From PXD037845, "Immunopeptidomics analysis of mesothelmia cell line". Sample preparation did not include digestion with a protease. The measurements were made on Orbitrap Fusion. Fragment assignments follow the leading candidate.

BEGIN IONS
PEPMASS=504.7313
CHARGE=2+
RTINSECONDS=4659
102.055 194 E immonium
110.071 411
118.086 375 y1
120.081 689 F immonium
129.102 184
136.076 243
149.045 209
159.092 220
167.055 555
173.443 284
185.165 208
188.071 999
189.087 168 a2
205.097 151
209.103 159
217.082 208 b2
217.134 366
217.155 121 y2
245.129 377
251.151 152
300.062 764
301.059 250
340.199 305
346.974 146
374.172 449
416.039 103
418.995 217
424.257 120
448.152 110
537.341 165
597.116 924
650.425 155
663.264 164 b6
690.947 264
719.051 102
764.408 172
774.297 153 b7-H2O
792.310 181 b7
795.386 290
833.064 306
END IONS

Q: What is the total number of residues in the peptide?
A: Peptide length = 9 residues.

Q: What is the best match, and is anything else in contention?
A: SESDPFEVV 0.98

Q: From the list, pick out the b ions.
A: b2, b6 and b7.

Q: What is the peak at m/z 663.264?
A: The signal at m/z 663.264 corresponds to b6, namely the first 6 residues (SESDPF), charge 1+.

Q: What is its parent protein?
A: Nucleolar protein 8 (NOL8, Q76FK4), residues 329 to 337.